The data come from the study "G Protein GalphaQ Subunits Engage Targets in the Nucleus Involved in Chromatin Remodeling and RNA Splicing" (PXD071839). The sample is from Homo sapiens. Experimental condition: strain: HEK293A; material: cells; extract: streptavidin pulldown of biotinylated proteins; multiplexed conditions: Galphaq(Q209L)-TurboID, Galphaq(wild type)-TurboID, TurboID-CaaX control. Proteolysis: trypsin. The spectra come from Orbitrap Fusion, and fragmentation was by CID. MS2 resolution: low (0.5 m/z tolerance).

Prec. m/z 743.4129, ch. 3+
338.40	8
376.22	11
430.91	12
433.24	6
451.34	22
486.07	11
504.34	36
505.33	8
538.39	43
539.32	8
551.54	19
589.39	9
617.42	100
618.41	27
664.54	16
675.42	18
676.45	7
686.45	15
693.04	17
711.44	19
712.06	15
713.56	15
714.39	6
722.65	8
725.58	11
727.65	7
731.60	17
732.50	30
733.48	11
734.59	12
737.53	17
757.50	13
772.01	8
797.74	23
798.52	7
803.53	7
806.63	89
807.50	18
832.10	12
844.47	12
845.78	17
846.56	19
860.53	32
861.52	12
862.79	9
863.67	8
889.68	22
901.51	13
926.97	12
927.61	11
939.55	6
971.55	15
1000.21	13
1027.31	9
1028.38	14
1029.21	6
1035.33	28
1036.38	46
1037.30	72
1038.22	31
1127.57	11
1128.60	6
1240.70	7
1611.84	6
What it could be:
  (tmtpro)-AGAIS(-h2o)ASGPELQGAGHSK(tmtpro) (likely, 75%)
  (tmtpro)-AGAISAS(-h2o)GPELQGAGHSK(tmtpro) (long shot, 15%)
Organism: Homo sapiens
Neutral mass: 2227.217 Da
Annotated peaks (best match):
338.40	8 y3^2
376.22	11 b1
430.91	12 y6^2
433.24	6 ?
451.34	22 y1
486.07	11 ?
504.34	36 b3
505.33	8 b3+i
538.39	43 y2
539.32	8 y2+i
551.54	19 y8^2
589.39	9 a4
617.42	100 b4
618.41	27 b4+i
664.54	16 y10^2
675.42	18 y3
676.45	7 y3+i
686.45	15 b5
693.04	17 y11^2
711.44	19 ?
712.06	15 ?
713.56	15 b13^2
714.39	6 ?
722.65	8 ?
725.58	11 ?
727.65	7 y12-H2O^2
731.60	17 ?
732.50	30 y4
733.48	11 y4+i
734.59	12 ?
737.53	17 prec-H2O^3
757.50	13 b6
772.01	8 y13^2
797.74	23 ?
798.52	7 ?
803.53	7 y5
806.63	89 y14^2
807.50	18 ?
832.10	12 ?
844.47	12 b7
845.78	17 b16^2
846.56	19 ?
860.53	32 y6
861.52	12 y6+i
862.79	9 ?
863.67	8 ?
889.68	22 b17^2 or y16-H2O^2
901.51	13 b8
926.97	12 y17^2
927.61	11 ?
939.55	6 ?
971.55	15 y7-NH3
1000.21	13 ?
1027.31	9 ?
1028.38	14 ?
1029.21	6 ?
1035.33	28 ?
1036.38	46 ?
1037.30	72 ?
1038.22	31 ?
1127.57	11 b10
1128.60	6 b10+i
1240.70	7 b11
1611.84	6 y14